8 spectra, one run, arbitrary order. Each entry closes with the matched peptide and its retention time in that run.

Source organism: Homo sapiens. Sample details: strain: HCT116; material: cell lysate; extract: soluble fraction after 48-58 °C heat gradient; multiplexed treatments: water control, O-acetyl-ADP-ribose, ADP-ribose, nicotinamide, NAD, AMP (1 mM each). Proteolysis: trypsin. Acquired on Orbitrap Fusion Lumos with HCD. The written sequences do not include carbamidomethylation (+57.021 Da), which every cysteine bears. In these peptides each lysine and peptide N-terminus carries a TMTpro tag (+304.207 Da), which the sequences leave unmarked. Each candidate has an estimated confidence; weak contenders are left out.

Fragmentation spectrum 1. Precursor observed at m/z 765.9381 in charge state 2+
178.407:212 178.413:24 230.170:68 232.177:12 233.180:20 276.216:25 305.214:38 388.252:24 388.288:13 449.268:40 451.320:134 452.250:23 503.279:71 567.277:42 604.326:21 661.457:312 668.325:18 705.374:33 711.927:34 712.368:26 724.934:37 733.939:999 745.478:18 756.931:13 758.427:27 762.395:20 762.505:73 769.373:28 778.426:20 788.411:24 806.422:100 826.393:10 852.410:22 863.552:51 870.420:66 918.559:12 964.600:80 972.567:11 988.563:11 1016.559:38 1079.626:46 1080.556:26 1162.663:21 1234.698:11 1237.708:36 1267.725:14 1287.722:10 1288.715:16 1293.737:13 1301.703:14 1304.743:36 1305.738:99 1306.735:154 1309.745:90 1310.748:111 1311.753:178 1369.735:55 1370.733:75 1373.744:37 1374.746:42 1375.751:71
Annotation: 451.32 y(1) | 661.46 y(3) | 762.51 y(4) | 863.55 y(5) | 964.60 y(6) | 1079.63 y(7) | 452.25 b(1) | 567.28 b(2) | 668.33 b(3) | 769.37 b(4) | 870.42 b(5) | 1080.56 b(7) | 745.48 y(4)-NH3 | 503.28 b(2)-CH4SO | 604.33 b(3)-CH4SO | 705.37 b(4)-CH4SO | 806.42 b(5)-CH4SO | 852.41 b(5)-H2O | 1016.56 b(7)-CH4SO | 733.94 parent-CH4SO²⁺ | 756.93 parent-H2O²⁺ | 305.21 whole tag
Sequence: M[Oxidation]DTTTPLK, probability 99%
RT: 16.0 min

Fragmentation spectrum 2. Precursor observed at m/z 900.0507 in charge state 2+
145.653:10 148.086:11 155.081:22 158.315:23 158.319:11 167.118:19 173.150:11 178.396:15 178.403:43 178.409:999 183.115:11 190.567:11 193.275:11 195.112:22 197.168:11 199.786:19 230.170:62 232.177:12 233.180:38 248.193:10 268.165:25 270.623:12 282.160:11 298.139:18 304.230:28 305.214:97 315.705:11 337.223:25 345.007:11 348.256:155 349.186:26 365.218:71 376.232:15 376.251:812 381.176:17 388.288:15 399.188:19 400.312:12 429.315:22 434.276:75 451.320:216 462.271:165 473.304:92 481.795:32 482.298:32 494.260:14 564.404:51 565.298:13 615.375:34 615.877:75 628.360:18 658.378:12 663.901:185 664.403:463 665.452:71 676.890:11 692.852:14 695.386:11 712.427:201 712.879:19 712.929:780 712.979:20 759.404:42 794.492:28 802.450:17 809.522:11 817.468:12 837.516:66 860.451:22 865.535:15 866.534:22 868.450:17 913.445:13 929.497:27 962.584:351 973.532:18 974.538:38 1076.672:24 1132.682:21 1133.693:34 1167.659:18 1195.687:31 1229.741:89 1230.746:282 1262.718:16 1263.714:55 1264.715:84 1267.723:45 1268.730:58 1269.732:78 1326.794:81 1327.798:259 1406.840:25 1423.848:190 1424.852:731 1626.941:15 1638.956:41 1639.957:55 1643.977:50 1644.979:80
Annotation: 451.32 y(1) | 564.40 y(2) | 665.45 y(3) | 794.49 y(4) | 865.54 y(5) | 962.58 y(6) | 481.80 y(6)²⁺ | 1132.68 y(8) | 1229.74 y(9) | 615.38 y(9)²⁺ | 1326.79 y(10) | 663.90 y(10)²⁺ | 1423.85 y(11) | 712.43 y(11)²⁺ | 376.25 b(1) | 473.30 b(2) | 837.52 b(6) | 348.26 a(1) | 809.52 a(6) | 268.17 internal PGL | 298.14 internal PAE | 349.19 internal PPPG | 365.22 internal PPGL | 399.19 internal PAET | 462.27 internal PPPGL | 565.30 internal PGLPAE | 305.21 whole tag | 482.30 y(6)²⁺ M+1
Sequence: APPPGLPAETIK, probability 99%
RT: 46.1 min

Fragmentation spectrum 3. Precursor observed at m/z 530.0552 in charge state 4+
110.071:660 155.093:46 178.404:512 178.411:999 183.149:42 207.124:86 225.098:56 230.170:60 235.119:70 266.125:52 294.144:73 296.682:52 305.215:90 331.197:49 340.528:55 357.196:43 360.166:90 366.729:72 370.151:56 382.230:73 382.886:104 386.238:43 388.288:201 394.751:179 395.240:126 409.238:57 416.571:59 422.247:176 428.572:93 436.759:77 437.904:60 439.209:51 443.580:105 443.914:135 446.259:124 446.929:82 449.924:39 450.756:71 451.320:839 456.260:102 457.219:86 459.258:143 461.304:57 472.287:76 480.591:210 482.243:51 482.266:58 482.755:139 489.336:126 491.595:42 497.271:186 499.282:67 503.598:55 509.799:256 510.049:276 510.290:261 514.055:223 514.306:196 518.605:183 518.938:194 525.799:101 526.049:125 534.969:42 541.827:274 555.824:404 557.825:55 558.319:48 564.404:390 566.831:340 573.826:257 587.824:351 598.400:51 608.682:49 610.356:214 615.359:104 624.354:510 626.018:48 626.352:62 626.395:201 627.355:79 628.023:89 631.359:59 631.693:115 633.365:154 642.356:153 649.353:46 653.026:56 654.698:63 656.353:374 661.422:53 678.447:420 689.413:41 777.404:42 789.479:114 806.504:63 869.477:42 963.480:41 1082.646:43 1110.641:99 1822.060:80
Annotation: 451.32 y(1) | 564.40 y(2) | 678.45 y(3) | 806.50 y(4) | 472.29 y(5)²⁺ | 296.68 b(2)²⁺ | 689.41 b(3) | 409.24 b(4)²⁺ | 482.76 b(5)²⁺ | 587.82 b(7)²⁺ | 656.35 b(8)²⁺ | 437.90 b(8)³⁺ | 480.59 b(9)³⁺ | 777.40 b(10)²⁺ | 518.61 b(10)³⁺ | 789.48 y(4)-NH3 | 395.24 y(4)-NH3²⁺ | 642.36 y(8)-NH3²⁺ | 1110.64 b(7)-CH4SO | 514.06 parent-CH4SO⁴⁺ | 525.80 parent-NH3⁴⁺ | 110.07 immonium H | 305.22 whole tag | 514.31 parent-CH4SO⁴⁺ M+1 | 518.94 b(10)³⁺ M+1 | 526.05 parent-NH3⁴⁺ M+1
Sequence: MRPQM[Oxidation]PIHQNLK, probability 98%
RT: 13.0 min

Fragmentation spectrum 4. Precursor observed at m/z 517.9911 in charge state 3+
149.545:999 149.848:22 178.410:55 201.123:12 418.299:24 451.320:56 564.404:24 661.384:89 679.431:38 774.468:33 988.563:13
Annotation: 451.32 y(1) | 564.40 y(2) | 679.43 y(3) | 418.30 b(1) | 661.38 b(3) | 774.47 b(4) | 988.56 b(6)
Sequence: IQDLVDLK, probability 99%
RT: 77.4 min

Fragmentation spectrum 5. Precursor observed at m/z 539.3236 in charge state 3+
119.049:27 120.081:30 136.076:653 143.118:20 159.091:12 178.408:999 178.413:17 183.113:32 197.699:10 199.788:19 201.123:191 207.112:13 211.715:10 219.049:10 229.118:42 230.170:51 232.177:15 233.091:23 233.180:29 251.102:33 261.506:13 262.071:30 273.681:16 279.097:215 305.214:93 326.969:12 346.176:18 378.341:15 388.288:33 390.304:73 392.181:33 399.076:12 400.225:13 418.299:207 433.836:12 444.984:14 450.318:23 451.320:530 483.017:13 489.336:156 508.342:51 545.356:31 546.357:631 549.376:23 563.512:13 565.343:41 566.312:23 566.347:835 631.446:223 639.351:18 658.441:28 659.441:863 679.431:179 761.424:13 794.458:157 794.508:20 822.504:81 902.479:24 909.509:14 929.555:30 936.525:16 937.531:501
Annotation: 451.32 y(1) | 566.35 y(2) | 679.43 y(3) | 794.46 y(4) | 400.23 y(8)³⁺ | 418.30 b(1) | 489.34 b(2) | 546.36 b(3) | 659.44 b(4) | 822.50 b(5) | 937.53 b(6) | 390.30 a(1) | 631.45 a(4) | 794.51 a(5) | 201.12 internal DL-CO | 229.12 internal DL | 251.10 internal YD-CO | 279.10 internal YD | 392.18 internal LYD | 136.08 immonium Y | 305.21 whole tag
Sequence: IAGLYDLDK, probability 99%
RT: 65.9 min

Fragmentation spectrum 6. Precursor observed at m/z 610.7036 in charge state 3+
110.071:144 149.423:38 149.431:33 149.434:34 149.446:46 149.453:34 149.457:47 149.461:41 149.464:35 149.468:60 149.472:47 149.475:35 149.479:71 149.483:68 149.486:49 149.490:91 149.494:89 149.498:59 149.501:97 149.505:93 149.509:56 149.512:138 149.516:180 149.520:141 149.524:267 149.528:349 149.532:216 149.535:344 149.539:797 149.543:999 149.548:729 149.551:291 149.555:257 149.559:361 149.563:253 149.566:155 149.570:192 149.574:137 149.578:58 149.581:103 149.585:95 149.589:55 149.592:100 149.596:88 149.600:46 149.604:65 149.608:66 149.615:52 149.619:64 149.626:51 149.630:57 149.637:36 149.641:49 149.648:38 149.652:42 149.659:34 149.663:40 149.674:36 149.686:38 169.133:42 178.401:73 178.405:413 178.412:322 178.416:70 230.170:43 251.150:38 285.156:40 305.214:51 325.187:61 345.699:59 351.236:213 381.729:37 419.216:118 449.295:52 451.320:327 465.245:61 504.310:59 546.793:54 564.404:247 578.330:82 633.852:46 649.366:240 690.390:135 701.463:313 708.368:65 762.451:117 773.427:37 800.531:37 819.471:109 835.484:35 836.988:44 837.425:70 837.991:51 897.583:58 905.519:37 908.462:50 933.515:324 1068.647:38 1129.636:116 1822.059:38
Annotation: 451.32 y(1) | 564.40 y(2) | 701.46 y(3) | 351.24 y(3)²⁺ | 800.53 y(4) | 897.58 y(5) | 449.30 y(5)²⁺ | 1068.65 y(7) | 465.25 b(1) | 578.33 b(2) | 649.37 b(3) | 762.45 b(4) | 819.47 b(5) | 933.52 b(6) | 1129.64 b(8) | 633.85 b(9)²⁺ | 690.39 b(10)²⁺ | 905.52 a(6) | 285.16 internal IGN | 110.07 immonium H | 305.21 whole tag
Sequence: CIAIGNPVHLK, probability 99%
RT: 49.3 min

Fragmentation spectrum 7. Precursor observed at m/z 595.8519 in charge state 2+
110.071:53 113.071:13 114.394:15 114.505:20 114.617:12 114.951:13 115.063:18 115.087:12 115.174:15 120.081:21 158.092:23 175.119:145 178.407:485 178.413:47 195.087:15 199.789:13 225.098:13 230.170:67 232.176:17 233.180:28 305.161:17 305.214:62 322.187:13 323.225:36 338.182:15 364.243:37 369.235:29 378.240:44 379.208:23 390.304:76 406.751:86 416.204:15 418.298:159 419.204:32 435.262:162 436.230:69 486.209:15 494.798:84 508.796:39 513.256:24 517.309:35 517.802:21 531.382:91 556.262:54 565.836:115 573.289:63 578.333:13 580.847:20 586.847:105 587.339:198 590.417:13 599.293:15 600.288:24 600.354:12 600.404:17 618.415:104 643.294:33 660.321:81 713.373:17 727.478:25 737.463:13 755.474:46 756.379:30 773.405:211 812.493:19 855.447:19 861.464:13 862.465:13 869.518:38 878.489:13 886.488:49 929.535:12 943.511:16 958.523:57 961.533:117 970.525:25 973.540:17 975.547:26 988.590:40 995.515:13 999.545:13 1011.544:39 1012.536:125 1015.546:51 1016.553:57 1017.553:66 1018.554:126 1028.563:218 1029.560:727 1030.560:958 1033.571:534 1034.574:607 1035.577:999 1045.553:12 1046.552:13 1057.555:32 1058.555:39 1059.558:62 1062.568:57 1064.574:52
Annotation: 175.12 y(1) | 322.19 y(2) | 379.21 y(3) | 436.23 y(4) | 573.29 y(5) | 660.32 y(6) | 773.41 y(7) | 418.30 b(1) | 531.38 b(2) | 618.42 b(3) | 755.47 b(4) | 378.24 b(4)²⁺ | 812.49 b(5) | 406.75 b(5)²⁺ | 869.52 b(6) | 435.26 b(6)²⁺ | 508.80 b(7)²⁺ | 158.09 y(1)-NH3 | 305.16 y(2)-NH3 | 419.20 y(4)-NH3 | 556.26 y(5)-NH3 | 643.29 y(6)-NH3 | 756.38 y(7)-NH3 | 600.40 b(3)-H2O | 737.46 b(4)-H2O | 369.24 b(4)-H2O²⁺ | 390.30 a(1) | 590.42 a(3) | 727.48 a(4) | 586.85 parent-H2O²⁺ | 587.34 parent-NH3²⁺ | 338.18 internal LSH | 110.07 immonium H | 120.08 immonium F | 305.21 whole tag
Sequence: ILSHGGFR, probability 99%
RT: 16.2 min

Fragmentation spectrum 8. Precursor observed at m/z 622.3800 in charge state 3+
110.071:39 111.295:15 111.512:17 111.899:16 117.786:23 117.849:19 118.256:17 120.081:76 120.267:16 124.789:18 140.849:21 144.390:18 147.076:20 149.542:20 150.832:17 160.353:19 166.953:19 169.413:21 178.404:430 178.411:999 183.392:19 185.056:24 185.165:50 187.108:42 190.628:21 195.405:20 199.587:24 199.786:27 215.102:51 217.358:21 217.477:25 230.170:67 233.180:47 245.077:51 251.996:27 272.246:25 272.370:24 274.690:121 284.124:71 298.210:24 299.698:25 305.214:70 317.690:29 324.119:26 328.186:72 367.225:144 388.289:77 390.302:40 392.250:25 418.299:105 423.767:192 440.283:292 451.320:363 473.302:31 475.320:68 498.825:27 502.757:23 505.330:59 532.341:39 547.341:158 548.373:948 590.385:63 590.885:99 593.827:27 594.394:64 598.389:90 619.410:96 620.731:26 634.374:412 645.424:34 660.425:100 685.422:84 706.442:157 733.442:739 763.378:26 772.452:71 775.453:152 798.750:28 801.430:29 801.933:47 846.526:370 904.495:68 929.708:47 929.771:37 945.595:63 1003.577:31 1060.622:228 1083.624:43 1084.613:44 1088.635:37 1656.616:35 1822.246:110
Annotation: 451.32 y(1) | 548.37 y(2) | 274.69 y(2)²⁺ | 619.41 y(3) | 706.44 y(4) | 392.25 b(1) | 505.33 b(2) | 634.37 b(3) | 733.44 b(4) | 846.53 b(5) | 945.60 b(6) | 1060.62 b(7) | 187.11 internal VS | 215.10 internal VD | 328.19 internal LVD | 305.21 whole tag
Sequence: SIEVLVDVSAPK, probability 99%
RT: 76.2 min